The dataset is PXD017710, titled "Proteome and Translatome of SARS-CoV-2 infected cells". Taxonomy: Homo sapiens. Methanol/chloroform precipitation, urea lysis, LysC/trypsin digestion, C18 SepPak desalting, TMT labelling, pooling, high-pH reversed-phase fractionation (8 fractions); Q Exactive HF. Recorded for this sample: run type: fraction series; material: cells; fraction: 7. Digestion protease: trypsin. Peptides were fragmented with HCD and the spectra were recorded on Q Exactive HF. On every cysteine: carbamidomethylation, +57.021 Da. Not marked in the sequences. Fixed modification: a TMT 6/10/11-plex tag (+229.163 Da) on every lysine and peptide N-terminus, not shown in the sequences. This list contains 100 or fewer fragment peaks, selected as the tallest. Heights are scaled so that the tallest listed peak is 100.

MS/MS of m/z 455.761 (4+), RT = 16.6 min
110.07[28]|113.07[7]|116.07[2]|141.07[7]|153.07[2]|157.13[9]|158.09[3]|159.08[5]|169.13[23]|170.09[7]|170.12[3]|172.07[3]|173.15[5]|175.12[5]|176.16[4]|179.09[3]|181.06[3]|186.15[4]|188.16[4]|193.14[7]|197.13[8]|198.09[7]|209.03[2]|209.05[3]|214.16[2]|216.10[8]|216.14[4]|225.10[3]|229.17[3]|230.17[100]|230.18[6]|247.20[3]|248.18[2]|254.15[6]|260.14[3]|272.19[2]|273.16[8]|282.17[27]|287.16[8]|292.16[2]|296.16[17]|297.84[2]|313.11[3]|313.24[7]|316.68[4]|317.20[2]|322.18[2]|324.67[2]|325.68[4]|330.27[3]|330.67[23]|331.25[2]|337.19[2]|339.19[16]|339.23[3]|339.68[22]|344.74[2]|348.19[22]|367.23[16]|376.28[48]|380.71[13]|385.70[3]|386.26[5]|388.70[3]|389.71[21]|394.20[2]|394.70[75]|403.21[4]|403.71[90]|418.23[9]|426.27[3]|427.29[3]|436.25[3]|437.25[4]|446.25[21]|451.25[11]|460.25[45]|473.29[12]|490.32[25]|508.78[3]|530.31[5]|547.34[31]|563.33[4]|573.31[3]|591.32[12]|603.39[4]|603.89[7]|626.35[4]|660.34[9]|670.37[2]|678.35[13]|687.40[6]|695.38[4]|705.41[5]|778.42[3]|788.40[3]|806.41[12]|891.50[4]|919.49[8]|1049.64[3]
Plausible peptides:
- HSHSQLPVGTGNK	0.99
Modifications: only the fixed ones
Elemental formula: C73[13C]8H132N22[15N]2O23
Theoretical neutral mass: 1819.0106 Da
Explained intensity: 69%
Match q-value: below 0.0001
Protein's organism: Homo sapiens
Measured neutral mass: 1819.015 Da
Stretches of unproven order: S2-H3, G9-T10
Fragment ions: imm H 110.07, internal GT-H2O 141.07, internal GT 159.08, internal PV-CO 169.13, internal GN 172.07, internal PV 197.13, internal SQ-H2O 198.09, internal SQ 216.10, internal SH 225.10, whole tag 230.17, internal PVG 254.15, b3-H2O 2+ 287.16, b3 2+ 296.16, b4-H2O 2+ 330.67, a1 339.23, b4 2+ 339.68, b1 367.23, y1 376.28, b5-H2O 2+ 394.70, b5 2+ 403.71, a2 426.27, b2-H2O 436.25, b6-H2O 2+ 451.25, b6 2+ 460.25, y2-NH3 473.29, y2 490.32, b7 2+ 508.78, y3-NH3 530.31, y3 547.34, a3 563.33, b3-H2O 573.31, b3 591.32, b4-H2O 660.34, b4 678.35, y5-H2O 687.40, y5 705.41, a5 778.42, b5-H2O 788.40, b5 806.41, a6 891.50, b6 919.49